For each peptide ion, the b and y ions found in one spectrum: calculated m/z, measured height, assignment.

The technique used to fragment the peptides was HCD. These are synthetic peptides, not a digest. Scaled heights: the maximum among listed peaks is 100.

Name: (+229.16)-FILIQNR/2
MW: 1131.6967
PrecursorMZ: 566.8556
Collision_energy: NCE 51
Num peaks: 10
175.119 49 y1
289.162 8 y2
377.239 100 b1
417.220 5 y3
490.323 83 b2
530.305 4 y4
603.407 34 b3
643.389 6 y5
716.491 2 b4
756.473 3 y6

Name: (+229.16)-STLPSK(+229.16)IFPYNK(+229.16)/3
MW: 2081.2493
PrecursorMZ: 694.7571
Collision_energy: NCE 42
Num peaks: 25
317.202 33 b1
375.721 3 y4^2
376.276 33 y1
418.250 66 b2
490.319 37 y2
531.334 62 b3
536.842 61 b6^2
593.384 33 b7^2
628.387 2 b4
653.382 20 y3
666.918 24 b8^2
684.426 3 y7^2
715.419 8 b5
727.942 2 y8^2
750.435 100 y4
776.469 24 y9^2
796.976 2 b10^2
833.011 4 y10^2
853.998 3 b11^2
883.534 2 y11^2
897.503 32 y5
1010.587 8 y6
1072.677 4 b6
1185.761 3 b7
1332.829 2 b8

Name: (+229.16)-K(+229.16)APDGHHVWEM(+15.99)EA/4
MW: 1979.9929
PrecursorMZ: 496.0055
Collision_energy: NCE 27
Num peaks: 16
219.098 4 y2
329.736 2 b2^2
355.547 2 b6^3
366.133 3 y3
401.233 27 b7^3
434.256 31 b8^3
435.776 39 b4^2
496.282 62 b9^3
532.816 29 b6^2
539.296 100 b10^3
588.308 97 b11^3
601.346 23 b7^2
631.322 48 b12^3
650.880 26 b8^2
743.920 3 b9^2
808.441 2 b10^2

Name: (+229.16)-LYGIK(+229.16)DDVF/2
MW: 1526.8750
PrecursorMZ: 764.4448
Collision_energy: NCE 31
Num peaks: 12
343.254 13 b1
506.318 6 b2
517.344 3 b5^2
563.339 3 b3
574.858 26 b6^2
632.371 100 b7^2
676.423 5 b4
681.905 21 b8^2
852.466 5 y5
965.551 2 y6
1022.572 10 y7
1185.635 18 y8

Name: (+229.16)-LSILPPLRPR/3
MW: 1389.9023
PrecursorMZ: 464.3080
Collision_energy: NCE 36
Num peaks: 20
175.119 8 y1
272.172 10 y2
319.708 13 y5^2
343.254 11 b1
368.235 64 y6^2
424.777 6 y7^2
428.273 2 y3
430.286 65 b2
481.319 2 y8^2
524.835 9 y9^2
541.357 5 y4
543.370 100 b3
560.376 2 b8^2
608.903 3 b9^2
638.410 40 y5
656.454 51 b4
735.462 57 y6
848.547 5 y7
961.631 1 y8
1048.663 3 y9

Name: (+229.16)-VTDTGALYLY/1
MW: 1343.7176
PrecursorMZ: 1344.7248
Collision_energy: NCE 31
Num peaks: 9
329.239 20 b1
430.286 9 b2
545.313 53 b3
646.361 16 b4
703.382 31 b5
774.419 86 b6
887.504 100 b7
1050.567 87 b8
1163.651 35 b9

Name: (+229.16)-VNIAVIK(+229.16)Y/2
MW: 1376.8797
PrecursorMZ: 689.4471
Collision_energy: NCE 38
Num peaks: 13
329.239 82 b1
443.282 92 b2
539.339 71 y2
556.366 64 b3
598.910 48 b7^2
627.403 100 b4
652.423 67 y3
726.471 81 b5
751.492 44 y4
822.529 61 y5
839.555 50 b6
935.613 16 y6
1049.656 38 y7

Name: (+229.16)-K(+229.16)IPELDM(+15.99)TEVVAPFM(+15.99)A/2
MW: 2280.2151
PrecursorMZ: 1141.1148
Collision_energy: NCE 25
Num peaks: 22
237.090 12 y2
384.159 4 y3
481.212 100 y4
552.249 45 y5
587.428 2 b1
651.317 6 y6
700.512 7 b2
750.385 2 y7
766.426 8 b9^2
815.960 21 b10^2
865.494 36 b11^2
901.013 62 b12^2
926.608 1 b4
949.539 2 b13^2
1023.073 6 b14^2
1039.692 2 b5
1096.591 5 b15^2
1154.719 4 b6
1531.844 2 b9
1630.913 4 b10
1729.981 8 b11
1801.018 12 b12

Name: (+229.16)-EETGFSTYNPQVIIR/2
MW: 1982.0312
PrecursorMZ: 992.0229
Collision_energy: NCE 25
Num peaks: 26
175.119 68 y1
288.203 16 y2
359.213 82 b1
401.287 24 y3
488.255 84 b2
500.355 9 y4
589.303 47 b3
646.325 26 b4
725.467 73 y6
793.393 66 b5
839.510 34 y7
880.425 23 b6
981.473 27 b7
1002.573 28 y8
1103.621 26 y9
1144.536 31 b8
1190.653 68 y10
1258.579 100 b9
1337.721 18 y11
1394.743 49 y12
1483.690 11 b11
1495.790 66 y13
1582.759 19 b12
1624.833 47 y14
1695.843 12 b13
1808.927 23 b14